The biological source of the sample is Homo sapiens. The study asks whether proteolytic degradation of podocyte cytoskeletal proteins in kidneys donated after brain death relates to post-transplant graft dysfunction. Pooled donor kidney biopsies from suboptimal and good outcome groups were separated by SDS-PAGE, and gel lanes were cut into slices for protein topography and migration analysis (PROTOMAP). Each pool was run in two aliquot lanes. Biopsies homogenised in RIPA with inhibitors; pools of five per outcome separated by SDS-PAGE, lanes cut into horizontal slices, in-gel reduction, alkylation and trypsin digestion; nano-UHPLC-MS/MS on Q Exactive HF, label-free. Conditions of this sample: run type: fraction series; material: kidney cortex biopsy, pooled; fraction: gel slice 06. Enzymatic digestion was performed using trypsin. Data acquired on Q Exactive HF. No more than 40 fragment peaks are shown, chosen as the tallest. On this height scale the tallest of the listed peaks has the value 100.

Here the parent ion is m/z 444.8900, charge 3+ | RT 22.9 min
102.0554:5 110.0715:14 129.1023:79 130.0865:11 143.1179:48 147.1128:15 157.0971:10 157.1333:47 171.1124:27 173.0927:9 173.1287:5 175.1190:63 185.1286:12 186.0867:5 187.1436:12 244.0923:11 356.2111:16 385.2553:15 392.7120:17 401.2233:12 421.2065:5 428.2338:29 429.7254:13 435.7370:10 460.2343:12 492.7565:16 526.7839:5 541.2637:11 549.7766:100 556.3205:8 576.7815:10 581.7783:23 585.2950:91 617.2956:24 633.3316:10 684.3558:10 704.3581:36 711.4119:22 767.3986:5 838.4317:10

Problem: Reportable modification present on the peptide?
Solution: Yes. To be listed: oxidation on M6 and carbamidomethylation on C7.

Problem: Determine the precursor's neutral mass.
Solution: 1331.648 Da [(m/z − 1.00728) × 3].

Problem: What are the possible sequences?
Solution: VANEAM[Oxidation]C[Carbamidomethyl]RPIR
Confidence: high, 99%

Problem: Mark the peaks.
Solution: [(175.1190, "y1 +R"), (385.2553, "y3 +PI"), (460.2343, "y7^2"), (581.7783, "y9^2 +NE"), (617.2956, "y10^2 +A"), (171.1124, "b2 +VA"), (684.3558, "y5-NH3"), (428.2338, "y7-CH4SO^2"), (549.7766, "y9-CH4SO^2"), (585.2950, "y10-CH4SO^2"), (143.1179, "a2"), (102.0554, "immonium E")]

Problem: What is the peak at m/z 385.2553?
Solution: m/z 385.2553: y3, the last 3 residues (PIR), charge 1+.